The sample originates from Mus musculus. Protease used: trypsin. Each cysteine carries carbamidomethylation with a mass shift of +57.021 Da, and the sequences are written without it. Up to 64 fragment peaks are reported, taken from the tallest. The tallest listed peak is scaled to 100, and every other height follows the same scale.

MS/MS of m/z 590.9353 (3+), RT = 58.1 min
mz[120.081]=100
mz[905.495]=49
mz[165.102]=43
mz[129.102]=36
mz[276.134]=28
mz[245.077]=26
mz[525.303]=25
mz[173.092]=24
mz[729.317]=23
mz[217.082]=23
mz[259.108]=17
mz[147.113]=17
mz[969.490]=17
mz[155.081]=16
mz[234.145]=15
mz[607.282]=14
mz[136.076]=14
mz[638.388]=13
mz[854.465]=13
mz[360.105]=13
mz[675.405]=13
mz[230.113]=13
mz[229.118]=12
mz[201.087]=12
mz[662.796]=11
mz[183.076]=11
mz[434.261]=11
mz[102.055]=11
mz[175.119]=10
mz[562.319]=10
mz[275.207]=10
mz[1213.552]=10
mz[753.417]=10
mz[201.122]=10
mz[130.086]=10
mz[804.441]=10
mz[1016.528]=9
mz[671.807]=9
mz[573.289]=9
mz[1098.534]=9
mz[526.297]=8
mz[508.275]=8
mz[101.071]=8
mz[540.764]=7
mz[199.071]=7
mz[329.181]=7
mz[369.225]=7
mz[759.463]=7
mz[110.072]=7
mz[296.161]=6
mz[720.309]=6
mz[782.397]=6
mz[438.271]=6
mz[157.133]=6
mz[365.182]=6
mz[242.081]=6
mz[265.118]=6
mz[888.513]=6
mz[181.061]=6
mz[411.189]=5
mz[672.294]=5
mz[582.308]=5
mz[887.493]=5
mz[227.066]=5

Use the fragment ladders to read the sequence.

The precursor is at m/z 590.9353, its charge is 3+, and its neutral mass is 1769.784 Da.

In the y series, reading runs from the C-terminus and begins at water plus a proton (19.018):
y1 147.113: +128.095 = K
y2 275.207: +128.094 = K
y3 438.271: +163.064 = Y
y4 525.303: +87.032 = S
y5 638.388: +113.085 = L/I
y6 753.417: +115.029 = D
y7 854.465: +101.048 = T
y8 969.490: +115.025 = D
y9 1098.534: +129.044 = E
y10 1213.552: +115.018 = D
Last y ion to MH+: 557.24 = an unread stretch

Together the steps give <gap 557.24>DEDTDLSYKK, with each open stretch written as its mass. L stands for leucine or isoleucine, which have the same mass.

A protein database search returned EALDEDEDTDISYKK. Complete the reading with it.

557.24: EALDE, 557.233 by calculation
Peptide mass: 1769.784 Da (calculated).

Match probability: 99%
Interpreted peaks:
129.102: y1-H2O
525.303: y4
173.092: a2
729.317: y12^2
147.113: y1
969.490: y8
607.282: y10^2
136.076: immonium Y
638.388: y5
854.465: y7
360.105: internal DED
201.087: b2
662.796: y11-H2O^2
183.076: b2-H2O
102.055: a1
275.207: y2
1213.552: y10
753.417: y6
130.086: y1-NH3
671.807: y11^2
1098.534: y9
508.275: y4-NH3
540.764: y9-H2O^2
296.161: b3-H2O
720.309: y12-H2O^2
438.271: y3
411.189: b4-H2O